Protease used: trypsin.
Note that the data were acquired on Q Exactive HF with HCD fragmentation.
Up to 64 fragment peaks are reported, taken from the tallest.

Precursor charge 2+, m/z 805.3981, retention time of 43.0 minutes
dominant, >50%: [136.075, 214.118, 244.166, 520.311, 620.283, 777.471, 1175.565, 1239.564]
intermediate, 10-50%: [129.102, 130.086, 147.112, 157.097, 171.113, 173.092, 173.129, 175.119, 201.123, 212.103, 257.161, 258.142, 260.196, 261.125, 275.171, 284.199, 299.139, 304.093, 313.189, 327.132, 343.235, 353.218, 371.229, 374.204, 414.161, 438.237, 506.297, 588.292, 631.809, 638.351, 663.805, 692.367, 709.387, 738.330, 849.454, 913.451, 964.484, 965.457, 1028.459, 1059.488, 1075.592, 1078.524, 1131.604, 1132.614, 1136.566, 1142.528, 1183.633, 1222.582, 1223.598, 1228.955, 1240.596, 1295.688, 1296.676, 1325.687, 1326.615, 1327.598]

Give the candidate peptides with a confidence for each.
  LGISPNDGM[Oxidation]ASLYQK (99%)

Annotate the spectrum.
y1: 147.11
y2: 275.17
y3: 438.24
y5: 638.35
y6: 709.39
y8: 913.45
y9: 1028.46
y10: 1142.53
y11: 1239.56
y11++: 620.28
y12: 1326.62
y12++: 663.81
b2: 171.11
b3: 284.20
b4: 371.23
b11: 1059.49
y1-H2O: 129.10
y1-NH3: 130.09
y2-H2O: 257.16
y2-NH3: 258.14
y6-NH3: 692.37
y10-CH4SO: 1078.52
y11-CH4SO: 1175.57
y11-CH4SO++: 588.29
y12-CH4SO++: 631.81
b4-H2O: 353.22
a4: 343.24
internal-PND: 327.13
internal-SPND: 414.16
imm(Y): 136.08

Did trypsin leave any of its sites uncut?
Zero missed sites.

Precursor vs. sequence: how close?
The calculated m/z is 805.3982, so the error is -0.1 ppm.